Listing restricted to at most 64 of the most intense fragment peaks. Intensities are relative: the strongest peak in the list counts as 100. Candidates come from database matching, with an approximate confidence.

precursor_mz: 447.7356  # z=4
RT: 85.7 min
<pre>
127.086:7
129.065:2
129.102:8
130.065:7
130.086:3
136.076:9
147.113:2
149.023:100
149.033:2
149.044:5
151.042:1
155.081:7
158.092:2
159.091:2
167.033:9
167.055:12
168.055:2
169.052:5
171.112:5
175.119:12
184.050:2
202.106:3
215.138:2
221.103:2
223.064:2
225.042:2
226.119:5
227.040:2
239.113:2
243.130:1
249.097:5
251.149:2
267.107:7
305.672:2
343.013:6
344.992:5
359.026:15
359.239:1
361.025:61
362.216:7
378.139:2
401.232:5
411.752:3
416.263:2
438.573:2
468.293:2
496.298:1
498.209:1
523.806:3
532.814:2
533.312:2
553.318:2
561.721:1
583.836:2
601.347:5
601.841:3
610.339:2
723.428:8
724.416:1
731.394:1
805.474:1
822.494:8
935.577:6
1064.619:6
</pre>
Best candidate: TPGAMEHELVLH[Carbamidomethyl]QLR
Est. probability: 90%
Modified residues: carbamidomethylation on H12
Elemental formula: C77H126N24O23S
Backbone bonds with an ion: 8 of 14
Precursor neutral mass: 1786.913 Da
Order not shown by the fragments: T1-E6, Q13-L14
Peaks accounted for:
ion	m/z
y(1) +R	175.119
y(3) +QL	416.263
y(4) +H[Carbamidomethyl]	610.339
y(4)++	305.672
y(5) +L	723.428
y(5)++	362.216
y(6) +V	822.494
y(6)++	411.752
y(7) +L	935.577
y(7)++	468.293
y(8) +E	1064.619
y(8)++	532.814
y(9)++ +H	601.347
y(9)+++	401.232
y(1)-NH3	158.092
y(6)-NH3	805.474
y(8)-H2O++	523.806
a(2)	171.112
internal-PGA	226.119
y(8)++ M+1	533.312

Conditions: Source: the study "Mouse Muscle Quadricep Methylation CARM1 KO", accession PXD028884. The material is from Mus musculus. The study asks how loss of the arginine methyltransferase CARM1 in skeletal muscle changes the protein arginine methylome. Quadriceps muscle from mice with a muscle-specific CARM1 knockout and from controls was digested, and methyl peptides were enriched by high pH strong cation exchange and by immunoaffinity purification for monomethyl, asymmetric dimethyl and symmetric dimethyl arginine. Conditions of this sample: material: quadriceps muscle; genotype: CARM1 muscle knockout; extract: monomethyl arginine immunoaffinity enrichment. The protease used was trypsin. Peptides were fragmented with HCD and the spectra were recorded on Q Exactive HF.